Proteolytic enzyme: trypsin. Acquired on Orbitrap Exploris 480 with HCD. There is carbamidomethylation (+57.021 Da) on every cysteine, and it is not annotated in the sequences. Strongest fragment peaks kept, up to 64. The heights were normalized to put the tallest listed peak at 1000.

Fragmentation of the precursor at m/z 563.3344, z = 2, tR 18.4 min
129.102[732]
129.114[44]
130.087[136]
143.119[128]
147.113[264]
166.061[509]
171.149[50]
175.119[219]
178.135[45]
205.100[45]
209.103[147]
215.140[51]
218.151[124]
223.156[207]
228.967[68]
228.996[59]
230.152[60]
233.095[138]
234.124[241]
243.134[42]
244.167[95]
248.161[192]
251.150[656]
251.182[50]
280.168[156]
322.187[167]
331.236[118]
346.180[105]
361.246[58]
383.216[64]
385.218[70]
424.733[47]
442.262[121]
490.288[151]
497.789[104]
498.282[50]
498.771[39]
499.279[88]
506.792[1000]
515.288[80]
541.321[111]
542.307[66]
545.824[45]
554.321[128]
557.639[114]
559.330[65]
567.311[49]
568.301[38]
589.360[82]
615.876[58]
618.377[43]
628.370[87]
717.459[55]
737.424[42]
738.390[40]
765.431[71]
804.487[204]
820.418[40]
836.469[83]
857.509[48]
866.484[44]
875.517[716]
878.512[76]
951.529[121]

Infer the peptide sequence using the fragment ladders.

A neutral mass of 1124.654 Da follows from the precursor at m/z 563.3344 with charge 2+.

For the y series, read from the C-terminus and start from water plus a proton (19.018):
y1 147.113: +128.095 = K
y2 248.161: +101.048 = T
y3 361.246: +113.085 = L/I
y4 490.288: +129.042 = E
y5 589.360: +99.072 = V
y6 717.459: +128.099 = K
y7 804.487: +87.028 = S
y8 875.517: +71.030 = A
Mass difference, last y ion to MH+: 250.14 = tentatively H + L/I, order unknown

From the N-terminus, the b series, with one proton (1.007) as its origin:
b2 251.150: +250.143 = tentatively H + L/I, order unknown
b3 322.187: +71.037 = A
b ion 765.431: +443.244 = unidentified residues
b ion 878.512: +113.081 = L/I
Between the last b ion and the whole peptide (MH+ - H2O): 229.14 = tentatively K + T, order unknown

Partial sequence: {250.143}ASKVELTK. Leu and Ile weigh the same, so both are written L.

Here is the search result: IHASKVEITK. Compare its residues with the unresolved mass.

- IH: calculated 250.143, observed 250.143
The peptide's calculated mass is 1124.655 Da.

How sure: 99%
Identified fragments: y1 at 147.113, y2 at 248.161, y3 at 361.246, y4 at 490.288, y5 at 589.360, y6 at 717.459, y7 at 804.487, y8 at 875.517, y9++ at 506.792, b2 at 251.150, b3 at 322.187, b7 at 765.431, b7++ at 383.216, b8 at 878.512, y1-H2O at 129.102, y1-NH3 at 130.087, y2-H2O at 230.152, y8-H2O at 857.509, y9-H2O++ at 497.789, y9-NH3++ at 498.282, b6-H2O at 618.377, a2 at 223.156, p-H2O++ at 554.321, internal HA at 209.103, internal IT at 215.140, internal EI at 243.134